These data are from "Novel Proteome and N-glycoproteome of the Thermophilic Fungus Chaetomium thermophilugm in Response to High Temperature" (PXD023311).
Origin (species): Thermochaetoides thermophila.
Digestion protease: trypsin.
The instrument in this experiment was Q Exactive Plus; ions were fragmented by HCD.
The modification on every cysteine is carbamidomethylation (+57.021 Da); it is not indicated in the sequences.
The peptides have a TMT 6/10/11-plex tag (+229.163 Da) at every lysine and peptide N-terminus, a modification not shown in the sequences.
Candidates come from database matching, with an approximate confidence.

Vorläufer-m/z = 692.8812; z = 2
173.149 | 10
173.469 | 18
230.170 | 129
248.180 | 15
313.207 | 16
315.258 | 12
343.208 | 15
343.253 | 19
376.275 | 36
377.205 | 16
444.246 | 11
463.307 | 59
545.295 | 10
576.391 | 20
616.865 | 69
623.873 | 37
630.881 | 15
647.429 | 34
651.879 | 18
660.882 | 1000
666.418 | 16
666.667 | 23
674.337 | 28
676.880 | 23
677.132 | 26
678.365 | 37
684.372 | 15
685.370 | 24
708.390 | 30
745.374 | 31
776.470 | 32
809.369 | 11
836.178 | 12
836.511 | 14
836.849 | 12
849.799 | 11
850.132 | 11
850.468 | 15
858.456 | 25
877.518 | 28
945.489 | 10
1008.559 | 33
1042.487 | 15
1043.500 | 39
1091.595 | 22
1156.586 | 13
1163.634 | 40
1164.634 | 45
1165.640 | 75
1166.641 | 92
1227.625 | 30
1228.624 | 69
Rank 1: M[Oxidation]MTEAISK [90%]
Formula: C53[13C]8H107N11[15N]2O18S2
Theoretical neutral mass: 1383.7508 Da
Backbone bonds with an ion: 7 of 7
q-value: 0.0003
Taxon: Chaetomium thermophilum
Measured neutral mass: 1383.748 Da
Order not fixed by the main ion series: none
What each peak is: intact tag = 230.17, y1 = 376.28, b1 = 377.21, b2-64 = 444.25, y2 = 463.31, b3-64 = 545.30, y3 = 576.39, y4 = 647.43, p-64(2+) = 660.88, b4-64 = 674.34, p-17(2+) = 684.37, b5-64 = 745.37, y5 = 776.47, b5 = 809.37, b6-64 = 858.46, y6 = 877.52, b7-64 = 945.49, y7 = 1008.56